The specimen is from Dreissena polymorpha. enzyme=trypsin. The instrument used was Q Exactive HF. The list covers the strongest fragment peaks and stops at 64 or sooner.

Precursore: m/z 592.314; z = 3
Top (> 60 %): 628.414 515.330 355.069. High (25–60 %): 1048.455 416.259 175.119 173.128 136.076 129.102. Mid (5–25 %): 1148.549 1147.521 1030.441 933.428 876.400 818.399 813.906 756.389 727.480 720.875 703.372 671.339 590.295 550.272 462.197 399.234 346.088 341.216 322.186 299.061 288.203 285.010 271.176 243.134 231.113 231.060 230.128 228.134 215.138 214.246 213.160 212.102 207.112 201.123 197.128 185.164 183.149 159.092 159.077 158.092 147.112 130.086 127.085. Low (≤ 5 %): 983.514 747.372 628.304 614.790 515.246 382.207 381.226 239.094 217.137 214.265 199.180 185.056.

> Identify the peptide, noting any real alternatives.
1. KPNSYIDDDVIVQLR (99%)

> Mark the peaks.
imm. Y (136.076), y1-NH3 (158.092), y1 (175.119), int(VI-CO) (185.164), int(PN) (212.102), int(VI) (213.160), int(VQ) (228.134), int(DD) (231.060), y2-NH3 (271.176), y2 (288.203), b3-H2O (322.186), int(IVQ) (341.216), int(DDD) (346.088), y3-NH3 (399.234), y3 (416.259), int(PNSY) (462.197), y4 (515.330), b5 (590.295), y5 (628.414), b12-H2O²⁺ (671.339), b6 (703.372), y6 (727.480), b7 (818.399), b8 (933.428), b9-H2O (1030.441), b9 (1048.455), b10 (1147.521)

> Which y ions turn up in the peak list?
y1, y2, y3, y4, y5 and y6.